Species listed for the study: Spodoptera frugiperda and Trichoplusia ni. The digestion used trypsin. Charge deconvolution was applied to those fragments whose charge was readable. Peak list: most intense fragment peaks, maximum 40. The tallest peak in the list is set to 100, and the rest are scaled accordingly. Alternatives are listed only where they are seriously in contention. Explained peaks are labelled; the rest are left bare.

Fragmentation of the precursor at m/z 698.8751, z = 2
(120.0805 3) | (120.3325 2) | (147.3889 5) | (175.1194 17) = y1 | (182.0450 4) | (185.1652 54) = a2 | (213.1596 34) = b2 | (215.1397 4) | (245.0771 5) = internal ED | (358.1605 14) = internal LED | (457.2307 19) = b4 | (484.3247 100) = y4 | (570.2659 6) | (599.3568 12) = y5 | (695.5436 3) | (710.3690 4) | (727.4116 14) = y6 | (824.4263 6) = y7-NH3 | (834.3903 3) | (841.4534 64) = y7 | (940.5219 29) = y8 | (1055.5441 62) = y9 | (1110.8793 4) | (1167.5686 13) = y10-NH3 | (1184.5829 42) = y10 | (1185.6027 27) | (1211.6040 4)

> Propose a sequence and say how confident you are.
VLEDVNQDPIVR, 0.99

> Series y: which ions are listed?
y1, y4, y5, y6, y7, y8, y9 and y10.

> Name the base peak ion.
The signal at m/z 484.3247 is annotated y4: the last 4 residues (PIVR), charge 1+.

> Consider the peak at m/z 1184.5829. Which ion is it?
The ion observed at m/z 1184.5829 is y10. It represents the last 10 residues (EDVNQDPIVR), charge 1+.

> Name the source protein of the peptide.
Deoxyhypusine hydroxylase (LOC113492078, A0A7E5VA62, Trichoplusia ni), residues 79 to 90.